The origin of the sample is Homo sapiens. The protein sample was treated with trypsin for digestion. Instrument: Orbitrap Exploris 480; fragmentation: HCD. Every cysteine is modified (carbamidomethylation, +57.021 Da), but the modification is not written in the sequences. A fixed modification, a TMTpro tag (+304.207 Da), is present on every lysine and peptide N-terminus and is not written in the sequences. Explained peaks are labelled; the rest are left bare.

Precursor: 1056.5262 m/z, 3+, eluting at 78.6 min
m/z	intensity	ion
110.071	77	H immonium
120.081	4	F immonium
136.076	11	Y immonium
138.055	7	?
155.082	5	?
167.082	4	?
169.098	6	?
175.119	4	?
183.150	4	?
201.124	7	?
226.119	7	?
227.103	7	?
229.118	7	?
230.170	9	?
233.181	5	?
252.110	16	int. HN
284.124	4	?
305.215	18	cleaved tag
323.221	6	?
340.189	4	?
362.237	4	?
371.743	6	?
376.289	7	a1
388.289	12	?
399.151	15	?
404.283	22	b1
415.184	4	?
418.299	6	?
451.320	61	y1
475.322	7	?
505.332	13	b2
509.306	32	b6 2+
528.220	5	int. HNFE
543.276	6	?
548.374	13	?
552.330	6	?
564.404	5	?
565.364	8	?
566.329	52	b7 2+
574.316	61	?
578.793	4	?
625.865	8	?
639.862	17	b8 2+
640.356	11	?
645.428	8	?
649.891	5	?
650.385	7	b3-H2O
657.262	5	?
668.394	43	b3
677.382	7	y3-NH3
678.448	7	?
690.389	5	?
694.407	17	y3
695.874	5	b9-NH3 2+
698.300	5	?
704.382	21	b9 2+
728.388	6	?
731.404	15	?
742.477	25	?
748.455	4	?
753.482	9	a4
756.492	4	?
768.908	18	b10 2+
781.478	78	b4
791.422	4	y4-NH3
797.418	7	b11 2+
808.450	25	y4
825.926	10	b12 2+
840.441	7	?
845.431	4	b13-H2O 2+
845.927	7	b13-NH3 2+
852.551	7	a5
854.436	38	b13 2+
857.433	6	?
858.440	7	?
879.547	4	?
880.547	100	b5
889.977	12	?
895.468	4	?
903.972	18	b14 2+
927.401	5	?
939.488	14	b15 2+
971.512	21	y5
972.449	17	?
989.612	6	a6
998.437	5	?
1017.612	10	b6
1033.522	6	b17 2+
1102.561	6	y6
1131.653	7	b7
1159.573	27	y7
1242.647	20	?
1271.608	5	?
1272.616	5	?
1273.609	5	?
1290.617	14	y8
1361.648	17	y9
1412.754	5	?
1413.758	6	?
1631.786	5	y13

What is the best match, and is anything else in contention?
VTYLVHNFEEGGGVAMGMYNQDK
P(correct): 90%

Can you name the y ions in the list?
y1, y3, y4, y5, y6, y7, y8, y9 and y13.

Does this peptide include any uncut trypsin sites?
No missed cleavages.

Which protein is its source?
Isocitrate dehydrogenase [NADP] cytoplasmic (IDH1, O75874), residues 165 to 187.

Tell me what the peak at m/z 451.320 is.
What appears at m/z 451.320 is y1, namely the last residue (K), charge 1+.